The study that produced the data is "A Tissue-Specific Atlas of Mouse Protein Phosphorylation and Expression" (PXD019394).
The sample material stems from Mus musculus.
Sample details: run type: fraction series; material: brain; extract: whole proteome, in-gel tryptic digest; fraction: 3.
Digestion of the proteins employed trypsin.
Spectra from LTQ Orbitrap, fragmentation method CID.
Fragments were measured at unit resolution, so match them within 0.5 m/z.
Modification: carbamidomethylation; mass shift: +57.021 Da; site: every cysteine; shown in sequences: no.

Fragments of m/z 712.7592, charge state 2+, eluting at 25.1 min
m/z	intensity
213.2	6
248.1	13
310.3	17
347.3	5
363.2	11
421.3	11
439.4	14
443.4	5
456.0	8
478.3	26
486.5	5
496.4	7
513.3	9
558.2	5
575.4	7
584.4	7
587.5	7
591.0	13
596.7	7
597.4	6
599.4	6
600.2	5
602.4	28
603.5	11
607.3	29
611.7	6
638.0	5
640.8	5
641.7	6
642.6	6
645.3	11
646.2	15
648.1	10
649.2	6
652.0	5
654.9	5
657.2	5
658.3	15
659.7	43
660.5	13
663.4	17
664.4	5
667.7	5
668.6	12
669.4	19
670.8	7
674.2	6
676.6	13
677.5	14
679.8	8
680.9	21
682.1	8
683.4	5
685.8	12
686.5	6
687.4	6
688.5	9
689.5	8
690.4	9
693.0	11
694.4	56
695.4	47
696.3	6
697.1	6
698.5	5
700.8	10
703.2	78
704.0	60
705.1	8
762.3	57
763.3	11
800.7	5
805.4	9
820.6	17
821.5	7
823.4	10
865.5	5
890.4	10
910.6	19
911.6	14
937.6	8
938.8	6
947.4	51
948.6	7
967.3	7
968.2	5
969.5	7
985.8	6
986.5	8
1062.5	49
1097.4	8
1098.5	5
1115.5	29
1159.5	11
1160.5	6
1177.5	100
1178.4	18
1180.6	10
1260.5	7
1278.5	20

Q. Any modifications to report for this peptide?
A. None to report.

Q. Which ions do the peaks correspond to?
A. b2 at 248.1, y2 at 310.3, b3 at 363.2, y3-H2O at 421.3, y3 at 439.4, b4 at 478.3, y4-H2O at 584.4, y4 at 602.4, y4 13C at 603.5, b6-H2O at 645.3, b6-NH3 at 646.2, b6 at 663.4, b6 13C at 664.4, y10^2 at 669.4, parent-H2O^2 at 704.0, y5 at 762.3, y5 13C at 763.3, b7-H2O at 805.4, b7 at 823.4, y6 at 890.4, y7 at 947.4, y7 13C at 948.6, b8-NH3 at 969.5, b8 at 986.5, y8 at 1062.5, b9-H2O at 1097.4, b9 at 1115.5, y9-H2O at 1159.5, y9 at 1177.5, y9 13C at 1178.4, b10-H2O at 1260.5, b10 at 1278.5

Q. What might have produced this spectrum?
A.
  SCDDGQCYEYK (99%)

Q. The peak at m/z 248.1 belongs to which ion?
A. The peak at m/z 248.1 comes from b2, that is, the first 2 residues (SC), charge 1+.

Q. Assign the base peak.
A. That peak, m/z 1177.5, is y9: the last 9 residues (DDGQCYEYK), charge 1+.